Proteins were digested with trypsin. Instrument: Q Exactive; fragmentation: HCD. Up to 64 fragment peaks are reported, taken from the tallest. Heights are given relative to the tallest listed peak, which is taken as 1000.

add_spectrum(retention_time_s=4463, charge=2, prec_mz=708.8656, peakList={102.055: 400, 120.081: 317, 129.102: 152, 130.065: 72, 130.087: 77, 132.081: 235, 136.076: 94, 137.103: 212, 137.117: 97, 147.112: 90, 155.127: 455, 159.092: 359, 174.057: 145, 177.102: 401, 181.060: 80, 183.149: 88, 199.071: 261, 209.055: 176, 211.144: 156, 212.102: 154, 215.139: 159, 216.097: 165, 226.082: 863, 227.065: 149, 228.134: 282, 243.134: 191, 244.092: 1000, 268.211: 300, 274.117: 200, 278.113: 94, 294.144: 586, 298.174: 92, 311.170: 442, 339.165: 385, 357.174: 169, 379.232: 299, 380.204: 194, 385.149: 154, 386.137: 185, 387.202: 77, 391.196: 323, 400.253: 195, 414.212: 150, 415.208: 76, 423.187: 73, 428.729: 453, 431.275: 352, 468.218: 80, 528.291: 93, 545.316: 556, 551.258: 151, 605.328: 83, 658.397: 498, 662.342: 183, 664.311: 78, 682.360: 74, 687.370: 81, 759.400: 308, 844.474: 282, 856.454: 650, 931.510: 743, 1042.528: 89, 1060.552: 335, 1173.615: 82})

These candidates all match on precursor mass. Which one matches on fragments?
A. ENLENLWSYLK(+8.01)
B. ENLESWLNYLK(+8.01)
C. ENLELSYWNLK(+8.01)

Pick B, ENLESWLNYLK(+8.01). Matching the b and y ions to the spectrum gives 7 for A, 10 for B and 6 for C.

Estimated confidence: high, 99%
Peak labels: a1 = 102.055; immonium Y = 136.076; y1-18 = 137.117; y1 = 155.127; immonium W = 159.092; int(LE-28) = 215.139; a2 = 216.097; b2-18 = 226.082; b2-17 = 227.065; int(NL) = 228.134; int(LE) = 243.134; b2 = 244.092; y2 = 268.211; int(SW) = 274.117; int(NY) = 278.113; b3-18 = 339.165; b3 = 357.174; int(SWL) = 387.202; int(LNY) = 391.196; int(WLN) = 414.212; y3 = 431.275; y4-17 = 528.291; y4 = 545.316; y5 = 658.397; y6 = 844.474; y7 = 931.510; y8-18 = 1042.528; y8 = 1060.552